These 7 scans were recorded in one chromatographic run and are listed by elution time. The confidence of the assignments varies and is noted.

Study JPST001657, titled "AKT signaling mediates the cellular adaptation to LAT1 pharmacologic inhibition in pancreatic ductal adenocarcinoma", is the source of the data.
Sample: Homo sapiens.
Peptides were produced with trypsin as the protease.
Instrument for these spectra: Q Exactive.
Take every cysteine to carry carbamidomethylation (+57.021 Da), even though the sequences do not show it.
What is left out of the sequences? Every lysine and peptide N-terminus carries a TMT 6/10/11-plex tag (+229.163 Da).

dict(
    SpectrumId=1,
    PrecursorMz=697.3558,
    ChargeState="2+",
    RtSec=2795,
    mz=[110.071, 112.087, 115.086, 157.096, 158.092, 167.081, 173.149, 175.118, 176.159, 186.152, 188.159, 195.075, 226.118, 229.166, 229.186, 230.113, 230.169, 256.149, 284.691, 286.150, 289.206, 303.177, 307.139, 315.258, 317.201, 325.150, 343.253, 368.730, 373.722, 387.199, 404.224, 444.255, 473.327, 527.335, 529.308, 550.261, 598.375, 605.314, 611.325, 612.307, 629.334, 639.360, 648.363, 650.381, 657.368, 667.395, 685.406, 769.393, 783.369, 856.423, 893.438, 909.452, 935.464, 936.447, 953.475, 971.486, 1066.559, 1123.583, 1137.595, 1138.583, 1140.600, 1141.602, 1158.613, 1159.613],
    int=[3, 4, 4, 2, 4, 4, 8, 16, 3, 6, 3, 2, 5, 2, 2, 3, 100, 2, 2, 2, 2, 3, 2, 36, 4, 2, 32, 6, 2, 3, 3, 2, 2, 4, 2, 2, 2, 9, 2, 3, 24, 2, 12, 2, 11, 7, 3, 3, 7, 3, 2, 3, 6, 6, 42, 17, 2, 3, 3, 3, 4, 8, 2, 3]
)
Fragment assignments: imm R-NH3 at 112.087, y1-NH3 at 158.092, y1 at 175.118, internal PQ at 226.118, internal QT at 230.113, whole tag at 230.169, y2-NH3 at 286.150, y2 at 303.177, a1 at 315.258, b1 at 343.253, y3-NH3 at 387.199, y3 at 404.224, b3 at 527.335, b4 at 598.375, y5-H2O at 611.325, y5-NH3 at 612.307, y5 at 629.334, precursor-H3PO4(2+) at 648.363, b5-H3PO4 at 667.395, y7-H3PO4 at 769.393, y8-H3PO4 at 856.423, y9-H3PO4 at 953.475
Sequence: IPSAS[Phospho]PQTQR
Conf.: very high, 99%
PTMs: phosphorylation on S5
Measured neutral mass: 1392.697 Da

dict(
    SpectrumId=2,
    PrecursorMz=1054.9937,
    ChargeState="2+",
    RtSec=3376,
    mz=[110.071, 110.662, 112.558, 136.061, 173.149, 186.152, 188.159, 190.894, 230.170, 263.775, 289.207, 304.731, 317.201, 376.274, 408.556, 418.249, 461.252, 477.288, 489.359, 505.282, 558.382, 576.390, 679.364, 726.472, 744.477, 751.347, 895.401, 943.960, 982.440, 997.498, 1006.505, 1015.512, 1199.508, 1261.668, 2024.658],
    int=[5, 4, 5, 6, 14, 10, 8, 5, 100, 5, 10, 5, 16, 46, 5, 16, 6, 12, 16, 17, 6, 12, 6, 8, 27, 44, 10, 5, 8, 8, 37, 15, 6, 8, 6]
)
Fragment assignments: whole tag at 230.170, a1 at 289.207, b1 at 317.201, y1 at 376.274, b2 at 418.249, a3 at 477.288, y2 at 489.359, b3 at 505.282, y3-H2O at 558.382, y3 at 576.390, y5-H2O at 726.472, y5 at 744.477, b5 at 751.347, b7 at 895.401, b8 at 982.440
Sequence: STSMDSGSSES[Phospho]PASLK
Conf.: moderate, 80%
Next best: STSMDSGSS[Phospho]ESPASLK (very low, 15%)
Positional isomers that this scan does not fully resolve.
Measured neutral mass: 2107.973 Da

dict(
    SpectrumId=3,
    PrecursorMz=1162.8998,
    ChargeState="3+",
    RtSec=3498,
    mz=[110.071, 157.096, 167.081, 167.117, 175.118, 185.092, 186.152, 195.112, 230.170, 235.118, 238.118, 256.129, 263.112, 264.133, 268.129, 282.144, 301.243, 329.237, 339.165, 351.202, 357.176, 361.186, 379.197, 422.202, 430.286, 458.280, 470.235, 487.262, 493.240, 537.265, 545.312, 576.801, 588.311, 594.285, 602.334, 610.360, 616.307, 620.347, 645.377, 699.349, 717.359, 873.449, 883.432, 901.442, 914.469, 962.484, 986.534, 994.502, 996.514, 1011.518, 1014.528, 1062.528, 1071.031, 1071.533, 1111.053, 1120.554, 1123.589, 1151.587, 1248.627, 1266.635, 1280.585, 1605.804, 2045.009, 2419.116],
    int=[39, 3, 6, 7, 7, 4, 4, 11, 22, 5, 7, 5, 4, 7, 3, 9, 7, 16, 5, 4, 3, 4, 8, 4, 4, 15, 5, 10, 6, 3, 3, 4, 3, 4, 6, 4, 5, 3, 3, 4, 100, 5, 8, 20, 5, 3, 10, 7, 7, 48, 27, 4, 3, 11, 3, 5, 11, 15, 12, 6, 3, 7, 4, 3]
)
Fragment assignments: imm H at 110.071, internal PS-CO at 157.096, internal PS-H2O at 167.081, internal PP-CO at 167.117, y1 at 175.118, internal PS at 185.092, internal PP at 195.112, whole tag at 230.170, internal HP at 235.118, internal PGT-H2O at 238.118, internal PGT at 256.129, internal PPS-H2O at 264.133, internal PPS at 282.144, a1 at 301.243, b1 at 329.237, internal PSPG at 339.165, internal TPSA at 357.176, internal PPPS at 379.197, a2 at 430.286, b2 at 458.280, y4-NH3 at 470.235, y4 at 487.262, internal PPSPGT at 537.265, b3 at 545.312, y5 at 588.311, b4 at 602.334, b5-H2O at 699.349, b5 at 717.359, a7 at 873.449, b7-H2O at 883.432, b7 at 901.442, y9 at 914.469, a8 at 986.534, y10-NH3 at 994.502, b8-H2O at 996.514, y10 at 1011.518, b8 at 1014.528, y23-H3PO4(2+) at 1071.031, a9 at 1123.589, b9 at 1151.587, y13 at 1266.635
Sequence: VESGDPSLHPPPSPGTPSAT[Phospho]PASPPASATPSQR
Conf.: very low, 30%
Next best: VESGDPSLHPPPS[Phospho]PGTPSATPASPPASATPSQR (very low, 25%); VESGDPSLHPPPSPGT[Phospho]PSATPASPPASATPSQR (very low, 20%); VESGDPSLHPPPSPGTPS[Phospho]ATPASPPASATPSQR (very low, 5%)
Positional isomers that this scan does not fully resolve.
Measured neutral mass: 3485.678 Da

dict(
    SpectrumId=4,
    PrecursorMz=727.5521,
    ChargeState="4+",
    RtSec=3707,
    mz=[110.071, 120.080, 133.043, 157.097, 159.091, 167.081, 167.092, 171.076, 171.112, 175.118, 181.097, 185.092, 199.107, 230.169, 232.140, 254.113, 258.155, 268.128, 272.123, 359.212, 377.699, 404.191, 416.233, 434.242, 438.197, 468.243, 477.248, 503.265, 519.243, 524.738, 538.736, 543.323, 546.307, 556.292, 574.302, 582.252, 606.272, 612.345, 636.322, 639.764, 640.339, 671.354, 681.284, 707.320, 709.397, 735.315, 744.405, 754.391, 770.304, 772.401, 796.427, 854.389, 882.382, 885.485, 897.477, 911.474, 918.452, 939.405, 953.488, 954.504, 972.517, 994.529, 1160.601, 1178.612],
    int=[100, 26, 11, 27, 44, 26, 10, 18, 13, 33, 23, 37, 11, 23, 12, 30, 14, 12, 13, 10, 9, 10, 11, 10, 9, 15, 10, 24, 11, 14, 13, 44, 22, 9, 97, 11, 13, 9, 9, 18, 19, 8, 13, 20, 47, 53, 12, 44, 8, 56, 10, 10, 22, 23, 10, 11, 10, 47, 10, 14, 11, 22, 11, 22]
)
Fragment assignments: imm H at 110.071, imm F at 120.080, imm C(cam) at 133.043, imm W at 159.091, y1 at 175.118, whole tag at 230.169, y4(2+) at 258.155, b1 at 359.212, y9-H3PO4(2+) at 477.248, b2 at 519.243, b7(2+) at 538.736, b8(2+) at 582.252, b3 at 606.272, b9(2+) at 639.764, y6-H3PO4 at 671.354, b10-H2O(2+) at 681.284, a4 at 707.320, b4 at 735.315, b11(2+) at 770.304, a5 at 854.389, b5 at 882.382, b6 at 939.405, y9-H3PO4 at 953.488
Sequence: ECSEFGHSDTCWMPGQSS[Phospho]PSRR
Conf.: moderate, 65%
Next best: ECSEFGHSDTCWMPGQS[Phospho]SPSRR (very low, 30%); ECSEFGHSDTCWMPGQSSPS[Phospho]RR (very low, 5%)
Positional isomers that this scan does not fully resolve.
Measured neutral mass: 2906.179 Da

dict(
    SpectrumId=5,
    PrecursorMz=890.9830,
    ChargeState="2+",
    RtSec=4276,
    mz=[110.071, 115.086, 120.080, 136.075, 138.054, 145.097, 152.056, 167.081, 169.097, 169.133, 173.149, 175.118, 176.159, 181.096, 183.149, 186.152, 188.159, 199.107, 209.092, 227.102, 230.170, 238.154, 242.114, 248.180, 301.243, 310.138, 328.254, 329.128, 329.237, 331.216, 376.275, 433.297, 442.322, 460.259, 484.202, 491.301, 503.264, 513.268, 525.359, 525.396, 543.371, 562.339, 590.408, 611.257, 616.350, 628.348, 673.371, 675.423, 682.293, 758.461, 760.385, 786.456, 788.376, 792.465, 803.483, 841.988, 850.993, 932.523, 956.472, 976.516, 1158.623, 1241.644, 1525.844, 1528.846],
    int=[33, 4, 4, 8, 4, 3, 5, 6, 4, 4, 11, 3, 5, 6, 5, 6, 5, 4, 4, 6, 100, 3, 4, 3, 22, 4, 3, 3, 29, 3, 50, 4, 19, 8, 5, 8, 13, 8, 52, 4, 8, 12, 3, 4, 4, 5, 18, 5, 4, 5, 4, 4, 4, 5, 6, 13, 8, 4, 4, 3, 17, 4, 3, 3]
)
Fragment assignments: whole tag at 230.170, a1 at 301.243, b1 at 329.237, y1 at 376.275, b2 at 442.322, internal PEEQ at 484.202, y2 at 491.301, b3-H3PO4 at 525.359, y3 at 562.339, y4 at 675.423, y5-NH3 at 786.456, y5 at 803.483, precursor-H3PO4(2+) at 841.988, y6 at 932.523, y8 at 1158.623
Sequence: VLT[Phospho]PEEQLADK
Conf.: very high, 99%
PTMs: phosphorylation on T3
Measured neutral mass: 1779.951 Da

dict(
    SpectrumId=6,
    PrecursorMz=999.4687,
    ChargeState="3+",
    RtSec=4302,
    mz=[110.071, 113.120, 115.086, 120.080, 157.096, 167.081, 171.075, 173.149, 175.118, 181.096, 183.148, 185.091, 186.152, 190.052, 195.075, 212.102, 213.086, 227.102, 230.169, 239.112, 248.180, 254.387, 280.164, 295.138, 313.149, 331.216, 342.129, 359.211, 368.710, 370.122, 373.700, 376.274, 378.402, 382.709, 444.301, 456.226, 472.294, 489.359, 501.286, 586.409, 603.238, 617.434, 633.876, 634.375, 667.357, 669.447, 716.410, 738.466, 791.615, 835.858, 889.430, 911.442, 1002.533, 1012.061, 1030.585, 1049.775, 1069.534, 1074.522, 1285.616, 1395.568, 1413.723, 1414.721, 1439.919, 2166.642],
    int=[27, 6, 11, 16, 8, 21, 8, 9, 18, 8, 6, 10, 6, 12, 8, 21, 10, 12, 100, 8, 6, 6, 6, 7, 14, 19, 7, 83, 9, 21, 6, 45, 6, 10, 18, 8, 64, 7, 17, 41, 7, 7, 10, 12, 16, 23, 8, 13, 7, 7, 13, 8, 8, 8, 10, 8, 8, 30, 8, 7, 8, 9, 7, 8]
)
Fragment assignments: imm H at 110.071, imm F at 120.080, internal DP-CO at 185.091, internal PN at 212.102, internal DP at 213.086, whole tag at 230.169, internal TH at 239.112, internal PNT-H2O at 295.138, internal PNT at 313.149, a1 at 331.216, internal EDP at 342.129, b1 at 359.211, y1 at 376.274, a2 at 444.301, b2 at 472.294, y2 at 489.359, y3 at 586.409, internal PFNED at 603.238, y4-H3PO4 at 669.447, b4 at 716.410, b7 at 1074.522, b9 at 1285.616
Sequence: EIPFNEDPNPNTHSSGPS[Phospho]T[Phospho]PLK
Conf.: very low, 30%
Next best: EIPFNEDPNPNTHSS[Phospho]GPST[Phospho]PLK (very low, 25%); EIPFNEDPNPNTHS[Phospho]SGPST[Phospho]PLK (very low, 20%); EIPFNEDPNPNT[Phospho]HSSGPST[Phospho]PLK (very low, 5%)
Positional isomers that this scan does not fully resolve.
Measured neutral mass: 2995.384 Da

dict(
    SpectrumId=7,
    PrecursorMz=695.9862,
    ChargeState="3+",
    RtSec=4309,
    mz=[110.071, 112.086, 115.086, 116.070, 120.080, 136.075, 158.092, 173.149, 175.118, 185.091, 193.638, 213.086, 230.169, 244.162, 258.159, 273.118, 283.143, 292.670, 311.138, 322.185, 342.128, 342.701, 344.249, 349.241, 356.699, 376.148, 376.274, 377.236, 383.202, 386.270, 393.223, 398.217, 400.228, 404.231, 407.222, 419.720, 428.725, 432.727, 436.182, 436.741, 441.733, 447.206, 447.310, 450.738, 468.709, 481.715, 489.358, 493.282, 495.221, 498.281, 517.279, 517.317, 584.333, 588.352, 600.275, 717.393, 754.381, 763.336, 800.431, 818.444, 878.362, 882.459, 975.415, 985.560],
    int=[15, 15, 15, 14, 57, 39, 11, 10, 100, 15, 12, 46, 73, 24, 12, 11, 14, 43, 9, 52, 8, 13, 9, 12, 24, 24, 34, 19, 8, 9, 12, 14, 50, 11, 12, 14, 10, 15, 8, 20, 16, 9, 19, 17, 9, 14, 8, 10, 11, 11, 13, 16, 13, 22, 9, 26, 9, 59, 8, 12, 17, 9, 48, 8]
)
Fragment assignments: imm R-NH3 at 112.086, imm F at 120.080, imm Y at 136.075, y1-NH3 at 158.092, y1 at 175.118, b1(2+) at 193.638, whole tag at 230.169, b2(2+) at 258.159, y2-NH3 at 273.118, b3-H3PO4(2+) at 292.670, b4-H3PO4(2+) at 356.699, internal PDY at 376.148, b1 at 386.270, b5-H3PO4(2+) at 407.222, y3-NH3 at 436.182, b5-H2O(2+) at 447.206, b6-H3PO4(2+) at 450.738, b2-NH3 at 498.281, b3-H3PO4 at 584.333, y4 at 600.275, y5 at 763.336, y6 at 878.362, y7 at 975.415
Sequence: RES[Phospho]QTSIPDYFYDR
Conf.: very high, 98%
PTMs: phosphorylation on S3
Measured neutral mass: 2084.937 Da